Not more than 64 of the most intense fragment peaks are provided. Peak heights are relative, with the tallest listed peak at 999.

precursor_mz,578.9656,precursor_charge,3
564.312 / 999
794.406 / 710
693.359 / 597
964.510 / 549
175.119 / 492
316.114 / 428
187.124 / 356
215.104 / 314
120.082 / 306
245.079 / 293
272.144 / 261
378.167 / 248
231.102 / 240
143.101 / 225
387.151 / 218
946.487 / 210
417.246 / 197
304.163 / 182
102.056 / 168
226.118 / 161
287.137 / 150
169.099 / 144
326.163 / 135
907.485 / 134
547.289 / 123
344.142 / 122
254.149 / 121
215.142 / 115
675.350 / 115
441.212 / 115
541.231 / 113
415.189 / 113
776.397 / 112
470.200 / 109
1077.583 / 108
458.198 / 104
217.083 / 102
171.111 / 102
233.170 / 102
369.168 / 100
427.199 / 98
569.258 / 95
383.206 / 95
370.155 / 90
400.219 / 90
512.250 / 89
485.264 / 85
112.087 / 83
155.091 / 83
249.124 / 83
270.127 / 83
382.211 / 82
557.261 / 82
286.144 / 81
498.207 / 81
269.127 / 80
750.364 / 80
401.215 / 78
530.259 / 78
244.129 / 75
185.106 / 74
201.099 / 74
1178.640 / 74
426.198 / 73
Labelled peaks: 102.056 -> imm. E, 112.087 -> imm. R-NH3, 120.082 -> imm. F, 171.111 -> internal LG, 175.119 -> y1, 215.104 -> b2, 217.083 -> internal DE-CO, 226.118 -> internal AAT-H2O, 244.129 -> internal AAT, 245.079 -> internal DE, 287.137 -> y2-NH3, 304.163 -> y2, 316.114 -> internal DEA, 344.142 -> b3, 378.167 -> internal TEF, 387.151 -> internal DEAA, 400.219 -> y3-NH3, 415.189 -> b4, 417.246 -> y3, 547.289 -> y4-NH3, 557.261 -> b6, 564.312 -> y4, 675.350 -> y5-H2O, 693.359 -> y5, 776.397 -> y6-H2O, 794.406 -> y6, 907.485 -> y7, 946.487 -> y8-H2O, 964.510 -> y8, 1077.583 -> y9, 1178.640 -> y10
Rank 1: VDEAAATLGLTEFLER
Confidence: almost certain
Close rivals: none
Elemental formula: C76H123N19O27 | Explained intensity: 67% | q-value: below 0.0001 | From protein: Trehalose import ATP-binding protein SugC (Cgl2463, Q8NMV1) | Taxon: Corynebacterium glutamicum | Precursor neutral mass: 1733.875 Da

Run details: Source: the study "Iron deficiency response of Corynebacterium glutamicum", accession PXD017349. The origin of the sample is Corynebacterium glutamicum ATCC 13032. Conditions of this sample: strain: ATCC 13032; genotype: wild type; material: cells; medium: glucose minimal medium; time: late exponential phase; treatment: regular iron; dose: 36 µM iron. For digestion, trypsin was used. Run on TripleTOF 6600.